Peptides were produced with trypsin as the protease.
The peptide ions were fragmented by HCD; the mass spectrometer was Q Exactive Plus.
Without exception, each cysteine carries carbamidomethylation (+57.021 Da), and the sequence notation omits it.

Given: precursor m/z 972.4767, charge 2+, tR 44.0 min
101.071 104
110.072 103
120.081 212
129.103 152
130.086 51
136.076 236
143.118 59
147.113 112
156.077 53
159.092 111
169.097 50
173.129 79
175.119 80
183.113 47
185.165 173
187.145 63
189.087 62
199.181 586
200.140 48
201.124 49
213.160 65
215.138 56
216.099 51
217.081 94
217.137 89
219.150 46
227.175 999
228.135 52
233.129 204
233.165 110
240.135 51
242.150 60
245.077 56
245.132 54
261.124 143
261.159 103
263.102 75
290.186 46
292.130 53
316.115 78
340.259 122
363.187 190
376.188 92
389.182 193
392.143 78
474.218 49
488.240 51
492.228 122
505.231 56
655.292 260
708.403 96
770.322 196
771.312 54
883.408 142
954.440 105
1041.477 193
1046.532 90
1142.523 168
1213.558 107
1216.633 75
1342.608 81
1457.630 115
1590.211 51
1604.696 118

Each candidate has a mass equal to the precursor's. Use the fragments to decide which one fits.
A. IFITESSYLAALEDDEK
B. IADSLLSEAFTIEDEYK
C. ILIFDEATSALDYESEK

C
Tally of matched b and y ions: 2 for A, 1 for B and 15 for C.

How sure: very high
Peaks accounted for: 120.08: immonium F, 129.10: y1-H2O, 130.09: y1-NH3, 136.08: immonium Y, 147.11: y1, 189.09: internal TS, 199.18: a2, 217.08: internal ES, 227.18: b2, 233.17: internal IF-CO, 245.08: internal DE, 261.16: internal IF, 263.10: internal FD, 316.12: internal DEA, 340.26: b3, 363.19: y3, 376.19: internal IFD, 392.14: internal FDE, 474.22: y4-H2O, 492.23: y4, 505.23: internal IFDE, 655.29: y5, 770.32: y6, 883.41: y7, 954.44: y8, 1041.48: y9, 1142.52: y10, 1213.56: y11, 1342.61: y12, 1457.63: y13, 1604.70: y14